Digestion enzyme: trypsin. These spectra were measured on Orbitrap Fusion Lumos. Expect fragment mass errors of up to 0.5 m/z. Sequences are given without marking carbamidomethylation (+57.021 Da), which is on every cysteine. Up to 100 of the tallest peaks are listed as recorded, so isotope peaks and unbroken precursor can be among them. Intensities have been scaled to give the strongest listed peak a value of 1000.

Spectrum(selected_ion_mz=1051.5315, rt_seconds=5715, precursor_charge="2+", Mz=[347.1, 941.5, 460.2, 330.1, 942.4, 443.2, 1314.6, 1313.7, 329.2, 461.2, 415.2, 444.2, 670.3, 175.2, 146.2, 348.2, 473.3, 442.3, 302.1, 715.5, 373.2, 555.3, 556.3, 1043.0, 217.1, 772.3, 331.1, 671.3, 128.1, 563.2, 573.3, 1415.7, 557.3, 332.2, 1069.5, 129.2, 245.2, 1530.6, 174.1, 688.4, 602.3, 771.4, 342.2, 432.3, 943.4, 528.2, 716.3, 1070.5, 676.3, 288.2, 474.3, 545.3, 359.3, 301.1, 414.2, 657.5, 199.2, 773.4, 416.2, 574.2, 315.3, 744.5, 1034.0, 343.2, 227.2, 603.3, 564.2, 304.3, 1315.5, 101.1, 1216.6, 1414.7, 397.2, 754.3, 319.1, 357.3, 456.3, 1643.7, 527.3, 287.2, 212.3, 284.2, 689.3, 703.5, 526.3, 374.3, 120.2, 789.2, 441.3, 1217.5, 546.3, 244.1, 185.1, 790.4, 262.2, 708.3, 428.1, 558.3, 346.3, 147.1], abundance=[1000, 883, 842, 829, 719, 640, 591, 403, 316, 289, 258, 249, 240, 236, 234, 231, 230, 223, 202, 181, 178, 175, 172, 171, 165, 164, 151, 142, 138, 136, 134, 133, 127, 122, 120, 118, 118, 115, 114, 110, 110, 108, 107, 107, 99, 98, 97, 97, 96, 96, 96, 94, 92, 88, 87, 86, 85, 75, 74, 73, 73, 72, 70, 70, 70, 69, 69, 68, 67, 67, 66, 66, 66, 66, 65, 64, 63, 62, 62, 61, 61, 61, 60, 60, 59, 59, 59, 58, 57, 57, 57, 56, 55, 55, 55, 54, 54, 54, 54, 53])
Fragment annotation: y1 +R at 175.2 | y2 +I at 288.2 | y3 +A at 359.3 | y4 +N at 473.3 | y5 +E at 602.3 | y6 +L at 715.5 | y8 +PE at 941.5 | y9 +Q at 1069.5 | y10 +F at 1216.6 | y11 +P at 1313.7 | y11^2+ at 657.5 | y12 +T at 1414.7 | b2 +QW[Dioxidation] at 347.1 | b3 +I at 460.2 | b4 +I at 573.3 | b5 +D at 688.4 | y3-NH3 at 342.2 | y4-NH3 at 456.3 | y9-H2O^2+ at 526.3 | b2-H2O at 329.2 | b2-NH3 at 330.1 | b3-H2O at 442.3 | b3-NH3 at 443.2 | b4-H2O at 555.3 | b5-H2O at 670.3 | b6-H2O at 771.4 | b6-NH3 at 772.3 | a1 at 101.1 | a2 at 319.1 | a3 at 432.3 | a4 at 545.3 | imm(F) at 120.2 | b3-NH3 isotope at 444.2 | b3 isotope at 461.2 | y4 isotope at 474.3 | b5 isotope at 689.3 | y6 isotope at 716.3 | b6-NH3 isotope at 773.4 | y9 isotope at 1070.5 | y10 isotope at 1217.5
First choice: QW[Dioxidation]IIDTPFQPELENAIR 90%
Modified residues: dioxidation on W2 | Calculated mass: 2101.0480 Da | Error: +0.2 ppm | Bond coverage: 14 of 16 | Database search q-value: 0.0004 | Precursor neutral mass: 2101.048 Da | Residues the ladder does not order: Q1-W2, P10-E11